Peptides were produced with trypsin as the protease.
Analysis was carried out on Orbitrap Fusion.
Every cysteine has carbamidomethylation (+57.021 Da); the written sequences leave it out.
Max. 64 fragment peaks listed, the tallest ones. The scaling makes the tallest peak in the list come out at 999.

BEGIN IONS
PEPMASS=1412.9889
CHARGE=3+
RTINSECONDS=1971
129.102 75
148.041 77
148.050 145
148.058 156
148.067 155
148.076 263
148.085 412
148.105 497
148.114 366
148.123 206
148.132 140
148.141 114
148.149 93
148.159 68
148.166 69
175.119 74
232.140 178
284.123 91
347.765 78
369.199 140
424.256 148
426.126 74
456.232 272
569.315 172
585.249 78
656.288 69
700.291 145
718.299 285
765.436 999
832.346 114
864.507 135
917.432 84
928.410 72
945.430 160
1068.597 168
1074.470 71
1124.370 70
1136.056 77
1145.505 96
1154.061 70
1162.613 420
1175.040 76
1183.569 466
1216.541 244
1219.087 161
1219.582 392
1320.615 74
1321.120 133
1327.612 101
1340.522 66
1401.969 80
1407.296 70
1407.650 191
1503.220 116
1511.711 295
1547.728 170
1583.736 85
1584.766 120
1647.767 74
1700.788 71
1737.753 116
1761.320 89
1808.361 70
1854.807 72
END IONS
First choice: GSDSNKENIEAAPGEVSDAPPTKQDDEEEEGFVPVISHGR (90%)
Modified residues: none
Share of listed intensity explained: 46%
Bond coverage: 17 of 39
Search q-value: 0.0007
Peak assignments:
  175.119 y1
  232.140 y2
  284.123 int. PGE
  369.199 y3
  424.256 int. PPTK
  456.232 y4
  569.315 y5
  585.249 int. PGEVSD
  700.291 b7-H2O
  718.299 b7
  765.436 y7
  832.346 b8
  864.507 y8
  917.432 a9
  945.430 b9
  1068.597 y10
  1074.470 b10
  1145.505 b11
  1183.569 y21(2+)
  1216.541 b12
  1219.087 y22(2+)
  1219.582 y22(2+) iso1
  1584.766 y14
  1854.807 b19-NH3